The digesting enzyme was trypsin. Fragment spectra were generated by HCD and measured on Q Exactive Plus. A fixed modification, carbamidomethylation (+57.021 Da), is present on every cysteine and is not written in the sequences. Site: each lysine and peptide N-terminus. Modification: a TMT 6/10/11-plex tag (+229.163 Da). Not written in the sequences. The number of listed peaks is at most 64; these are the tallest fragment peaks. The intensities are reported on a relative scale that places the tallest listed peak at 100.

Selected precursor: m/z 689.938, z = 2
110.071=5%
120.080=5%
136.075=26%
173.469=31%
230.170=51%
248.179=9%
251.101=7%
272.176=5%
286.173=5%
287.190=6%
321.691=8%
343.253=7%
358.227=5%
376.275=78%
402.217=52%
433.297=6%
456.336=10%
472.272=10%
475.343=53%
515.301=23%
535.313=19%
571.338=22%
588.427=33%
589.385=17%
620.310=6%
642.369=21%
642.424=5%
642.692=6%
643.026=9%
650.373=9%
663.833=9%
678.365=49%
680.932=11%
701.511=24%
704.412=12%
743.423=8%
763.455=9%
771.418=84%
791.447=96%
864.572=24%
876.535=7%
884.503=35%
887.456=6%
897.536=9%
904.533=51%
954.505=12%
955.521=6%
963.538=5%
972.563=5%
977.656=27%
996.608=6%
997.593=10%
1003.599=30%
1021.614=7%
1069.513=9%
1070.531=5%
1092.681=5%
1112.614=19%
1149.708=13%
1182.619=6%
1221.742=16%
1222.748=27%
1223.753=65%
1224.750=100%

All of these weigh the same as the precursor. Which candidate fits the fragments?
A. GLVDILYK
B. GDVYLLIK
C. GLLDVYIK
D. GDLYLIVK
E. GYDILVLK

Answer: D
Count the b and y ions that match: 4 for A, 6 for B, 4 for C, 14 for D and 8 for E.

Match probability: 99%
Annotation: Y immonium (136.075), whole tag (230.170), b1 (287.190), y1 (376.275), b2 (402.217), y2 (475.343), b3 (515.301), y3 (588.427), a4 (650.373), b4 (678.365), parent-18^2+ (680.932), y4 (701.511), a5 (763.455), b5 (791.447), y5 (864.572), a6 (876.535), b6 (904.533), y6 (977.656), b7 (1003.599), y7 (1092.681)